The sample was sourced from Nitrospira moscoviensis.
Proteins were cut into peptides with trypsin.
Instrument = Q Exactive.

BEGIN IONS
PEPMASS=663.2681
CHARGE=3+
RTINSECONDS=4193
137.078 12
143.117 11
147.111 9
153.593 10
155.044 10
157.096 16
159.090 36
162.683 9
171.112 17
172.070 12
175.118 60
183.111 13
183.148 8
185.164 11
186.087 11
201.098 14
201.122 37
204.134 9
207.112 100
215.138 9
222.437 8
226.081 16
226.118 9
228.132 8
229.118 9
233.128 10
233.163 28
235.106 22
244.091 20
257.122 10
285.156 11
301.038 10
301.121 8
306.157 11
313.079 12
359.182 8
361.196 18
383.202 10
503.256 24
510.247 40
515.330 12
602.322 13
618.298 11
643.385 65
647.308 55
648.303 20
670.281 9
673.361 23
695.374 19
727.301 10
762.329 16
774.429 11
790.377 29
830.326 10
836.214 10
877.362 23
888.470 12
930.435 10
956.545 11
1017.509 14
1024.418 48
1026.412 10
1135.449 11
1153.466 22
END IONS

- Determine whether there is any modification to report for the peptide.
  No modification to report.

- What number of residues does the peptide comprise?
  16 residues long.

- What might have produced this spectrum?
  AYGNENWEFDDHGFMR (confidence 99%)

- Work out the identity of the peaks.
  175.118 (y1); 306.157 (y2); 510.247 (y4); 647.308 (y5); 762.329 (y6); 877.362 (y7); 1024.418 (y8); 1153.466 (y9); 670.281 (y10++); 727.301 (y11++); 235.106 (b2); 1135.449 (y9-H2O); 207.112 (a2); 159.090 (W immonium)
Likely also present: EVELKNPYENMGAQLVR, 3+, precursor 664.00. Ions: 229.118 (b2); 515.330 (y4); 643.385 (y6); 774.429 (y7); 888.470 (y8); 1017.509 (y9)